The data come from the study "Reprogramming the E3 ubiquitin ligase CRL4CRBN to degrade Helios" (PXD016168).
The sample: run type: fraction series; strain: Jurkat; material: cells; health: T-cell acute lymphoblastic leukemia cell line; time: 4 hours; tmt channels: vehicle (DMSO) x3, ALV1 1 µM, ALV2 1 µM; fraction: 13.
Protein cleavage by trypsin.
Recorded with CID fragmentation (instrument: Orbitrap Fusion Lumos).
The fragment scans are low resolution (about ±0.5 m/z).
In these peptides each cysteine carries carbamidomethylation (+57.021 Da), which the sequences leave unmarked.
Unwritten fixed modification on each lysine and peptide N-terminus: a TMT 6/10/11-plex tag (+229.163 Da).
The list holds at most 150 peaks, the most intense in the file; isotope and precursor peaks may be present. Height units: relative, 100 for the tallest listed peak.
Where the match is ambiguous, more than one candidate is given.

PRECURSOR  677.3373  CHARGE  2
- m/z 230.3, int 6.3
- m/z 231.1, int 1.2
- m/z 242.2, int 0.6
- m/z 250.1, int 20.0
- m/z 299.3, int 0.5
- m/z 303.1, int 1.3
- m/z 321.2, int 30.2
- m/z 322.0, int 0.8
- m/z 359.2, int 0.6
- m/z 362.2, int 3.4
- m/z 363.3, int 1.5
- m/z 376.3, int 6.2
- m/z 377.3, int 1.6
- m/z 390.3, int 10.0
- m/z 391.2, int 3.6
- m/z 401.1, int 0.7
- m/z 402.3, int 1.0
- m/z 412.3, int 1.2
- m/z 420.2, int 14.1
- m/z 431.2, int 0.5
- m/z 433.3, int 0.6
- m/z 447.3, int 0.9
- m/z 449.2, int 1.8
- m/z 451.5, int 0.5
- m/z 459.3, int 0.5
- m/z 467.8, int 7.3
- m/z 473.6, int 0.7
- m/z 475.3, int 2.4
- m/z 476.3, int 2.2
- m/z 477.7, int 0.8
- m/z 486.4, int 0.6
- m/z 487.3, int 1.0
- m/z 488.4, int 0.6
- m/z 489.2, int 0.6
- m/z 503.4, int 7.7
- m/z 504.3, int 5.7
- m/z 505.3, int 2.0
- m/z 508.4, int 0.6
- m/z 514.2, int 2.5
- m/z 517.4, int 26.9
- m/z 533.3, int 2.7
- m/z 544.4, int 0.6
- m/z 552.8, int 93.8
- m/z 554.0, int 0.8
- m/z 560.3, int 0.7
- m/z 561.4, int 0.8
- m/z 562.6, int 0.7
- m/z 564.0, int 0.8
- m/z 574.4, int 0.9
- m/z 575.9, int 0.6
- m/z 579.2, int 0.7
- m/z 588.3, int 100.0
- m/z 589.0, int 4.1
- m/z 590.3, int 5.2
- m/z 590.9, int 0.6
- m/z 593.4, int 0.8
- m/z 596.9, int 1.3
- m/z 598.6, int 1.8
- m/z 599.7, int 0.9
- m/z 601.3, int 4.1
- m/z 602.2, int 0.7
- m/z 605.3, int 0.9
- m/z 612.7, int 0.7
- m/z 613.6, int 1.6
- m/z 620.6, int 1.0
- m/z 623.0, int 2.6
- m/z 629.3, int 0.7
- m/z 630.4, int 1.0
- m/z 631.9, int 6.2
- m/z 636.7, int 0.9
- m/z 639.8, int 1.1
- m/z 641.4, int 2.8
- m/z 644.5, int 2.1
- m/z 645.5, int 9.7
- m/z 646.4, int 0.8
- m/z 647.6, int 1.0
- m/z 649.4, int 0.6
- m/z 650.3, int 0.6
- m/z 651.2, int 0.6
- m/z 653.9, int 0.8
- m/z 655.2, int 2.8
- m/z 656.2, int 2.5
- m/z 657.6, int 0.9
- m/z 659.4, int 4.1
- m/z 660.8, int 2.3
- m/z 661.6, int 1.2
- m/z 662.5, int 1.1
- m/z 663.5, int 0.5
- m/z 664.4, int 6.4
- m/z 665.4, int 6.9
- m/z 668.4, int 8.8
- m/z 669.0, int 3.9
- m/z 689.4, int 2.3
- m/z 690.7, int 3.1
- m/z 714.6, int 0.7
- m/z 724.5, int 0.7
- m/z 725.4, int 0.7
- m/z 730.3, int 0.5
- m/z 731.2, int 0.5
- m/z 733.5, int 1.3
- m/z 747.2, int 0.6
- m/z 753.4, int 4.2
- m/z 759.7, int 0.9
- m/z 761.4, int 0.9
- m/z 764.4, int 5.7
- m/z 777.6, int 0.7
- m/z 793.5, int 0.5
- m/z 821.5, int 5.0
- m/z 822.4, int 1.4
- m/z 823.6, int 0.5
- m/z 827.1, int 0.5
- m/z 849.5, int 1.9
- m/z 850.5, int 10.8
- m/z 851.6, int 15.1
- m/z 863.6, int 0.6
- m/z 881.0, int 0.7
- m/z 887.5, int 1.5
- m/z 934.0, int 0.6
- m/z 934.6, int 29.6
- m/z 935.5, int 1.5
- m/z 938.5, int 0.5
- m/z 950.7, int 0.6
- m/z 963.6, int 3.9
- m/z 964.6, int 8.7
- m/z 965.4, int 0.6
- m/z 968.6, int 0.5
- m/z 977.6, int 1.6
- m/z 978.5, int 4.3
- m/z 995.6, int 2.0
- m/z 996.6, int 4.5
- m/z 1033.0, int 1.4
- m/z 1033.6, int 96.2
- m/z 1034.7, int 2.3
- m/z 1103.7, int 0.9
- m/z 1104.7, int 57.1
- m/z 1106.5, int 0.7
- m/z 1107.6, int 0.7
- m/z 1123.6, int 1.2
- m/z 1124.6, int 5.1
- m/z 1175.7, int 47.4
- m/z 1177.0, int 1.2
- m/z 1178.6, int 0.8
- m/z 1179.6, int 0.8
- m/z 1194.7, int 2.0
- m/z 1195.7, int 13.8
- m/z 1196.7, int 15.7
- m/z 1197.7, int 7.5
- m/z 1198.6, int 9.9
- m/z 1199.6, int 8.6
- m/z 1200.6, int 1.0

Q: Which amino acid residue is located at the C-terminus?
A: It is cysteine (C).

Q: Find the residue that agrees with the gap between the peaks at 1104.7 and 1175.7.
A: Delta = 71.0; match: alanine (A) (residue mass 71.0).

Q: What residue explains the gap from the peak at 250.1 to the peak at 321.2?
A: The observed gap, 71.1, agrees with the residue mass of alanine (A), 71.0.

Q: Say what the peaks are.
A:
250.1  y2+ +AC
321.2  y3+ +A
420.2  y4+ +V
533.3  y5+ +L
753.4  y7+ +YG
995.6  y10+ +GGQ
601.3  b4+
764.4  b5+ +Y
821.5  b6+ +G
934.6  b7+ +L
1033.6  b8+ +V
1104.7  b9+ +A
1175.7  b10+ +A
978.5  y10-NH3+
668.4  parent-H2O++
602.2  b4+ iso1
822.4  b6+ iso1
935.5  b7+ iso1
1034.7  b8+ iso1

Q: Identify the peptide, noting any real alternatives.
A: EGGQYGLVAAC
Certainty: 0.99